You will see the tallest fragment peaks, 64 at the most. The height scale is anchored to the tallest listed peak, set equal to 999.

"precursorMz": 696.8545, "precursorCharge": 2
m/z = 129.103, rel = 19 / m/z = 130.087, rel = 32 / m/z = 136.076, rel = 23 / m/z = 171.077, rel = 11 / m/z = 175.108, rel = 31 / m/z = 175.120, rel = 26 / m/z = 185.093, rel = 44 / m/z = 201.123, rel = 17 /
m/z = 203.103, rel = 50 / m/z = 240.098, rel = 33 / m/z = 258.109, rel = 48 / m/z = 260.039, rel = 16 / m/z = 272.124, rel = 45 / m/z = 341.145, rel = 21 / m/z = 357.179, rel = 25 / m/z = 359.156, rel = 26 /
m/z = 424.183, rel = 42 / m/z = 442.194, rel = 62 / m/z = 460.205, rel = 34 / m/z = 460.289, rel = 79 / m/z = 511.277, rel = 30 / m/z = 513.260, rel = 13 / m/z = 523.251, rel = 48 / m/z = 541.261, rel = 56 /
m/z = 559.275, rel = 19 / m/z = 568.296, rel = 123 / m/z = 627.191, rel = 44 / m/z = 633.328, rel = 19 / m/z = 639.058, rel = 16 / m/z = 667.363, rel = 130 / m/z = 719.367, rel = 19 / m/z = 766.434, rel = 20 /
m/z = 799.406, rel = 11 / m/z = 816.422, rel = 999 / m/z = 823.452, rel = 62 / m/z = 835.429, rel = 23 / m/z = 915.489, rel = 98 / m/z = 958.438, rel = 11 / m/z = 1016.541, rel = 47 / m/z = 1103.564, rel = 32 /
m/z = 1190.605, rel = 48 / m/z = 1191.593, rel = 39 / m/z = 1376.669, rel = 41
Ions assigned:
- 816.42: y8
- 915.49: y9
- 460.29: y4
- 541.26: internal-PSGDLA
- 203.10: b2
- 1190.61: y12
- 1016.54: y10
- 272.12: b3-18
- 185.09: b2-18
- 460.21: b5-18
- 1103.56: y11
- 175.11: a2
- 359.16: b4-18
- 175.12: y1
- 357.18: internal-GDLA
- 559.28: b6-18
- 719.37: y7
- 201.12: internal-TV
Leading candidate: TTSSTVPSGDLATR
Reliability: very strong, 99%
Close rivals: none
Modified residues: none | Intensity explained: 64% | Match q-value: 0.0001

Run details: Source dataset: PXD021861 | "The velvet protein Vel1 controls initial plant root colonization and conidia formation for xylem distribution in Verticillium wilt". The sample was sourced from Verticillium dahliae JR2. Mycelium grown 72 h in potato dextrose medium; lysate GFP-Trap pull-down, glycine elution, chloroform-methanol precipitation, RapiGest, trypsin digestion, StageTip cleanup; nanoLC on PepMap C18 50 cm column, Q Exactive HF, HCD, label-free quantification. Recorded for this sample: strain: JR2; material: mycelium; medium: potato dextrose medium; time: 72 h growth; extract: GFP-Trap affinity pull-down. Protease for the digest: trypsin. The measurements were made on Q Exactive HF. Fragment peaks have been charge-reduced to 1+ wherever their charge could be determined.